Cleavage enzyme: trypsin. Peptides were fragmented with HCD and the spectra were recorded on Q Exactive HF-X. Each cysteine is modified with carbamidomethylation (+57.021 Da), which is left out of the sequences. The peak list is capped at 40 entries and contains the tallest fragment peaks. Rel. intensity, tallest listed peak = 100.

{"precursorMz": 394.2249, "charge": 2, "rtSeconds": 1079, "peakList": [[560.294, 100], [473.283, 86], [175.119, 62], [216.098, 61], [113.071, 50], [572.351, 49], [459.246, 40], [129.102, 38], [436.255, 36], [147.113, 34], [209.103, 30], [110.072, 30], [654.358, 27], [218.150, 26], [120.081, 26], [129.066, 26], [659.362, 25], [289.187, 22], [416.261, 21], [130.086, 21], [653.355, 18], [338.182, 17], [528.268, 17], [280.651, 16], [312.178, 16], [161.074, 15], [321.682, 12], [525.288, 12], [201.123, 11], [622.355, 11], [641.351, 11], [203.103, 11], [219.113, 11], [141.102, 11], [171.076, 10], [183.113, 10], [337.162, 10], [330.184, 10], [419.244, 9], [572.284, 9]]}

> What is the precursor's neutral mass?
Result 786.435 Da; calc: (m/z − 1.00728) × 2.

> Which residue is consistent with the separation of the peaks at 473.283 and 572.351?
Between the peaks lies a gap of 99.068, matching valine (V), for which the residue mass is 99.068.

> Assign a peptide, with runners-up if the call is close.
TNVGGALR
P(correct): 99%

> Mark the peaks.
473.283: y(5)+, 175.119: y(1)+, 216.098: b(2)+, 572.351: y(6)+, 416.261: y(4)+

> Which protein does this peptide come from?
Homoserine acetyltransferase (A0A0F7SFW7), residues 504 to 511.

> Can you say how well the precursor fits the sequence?
That is an error of +0.6 ppm, since the calculated m/z is 394.2247.

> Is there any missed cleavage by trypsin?
No.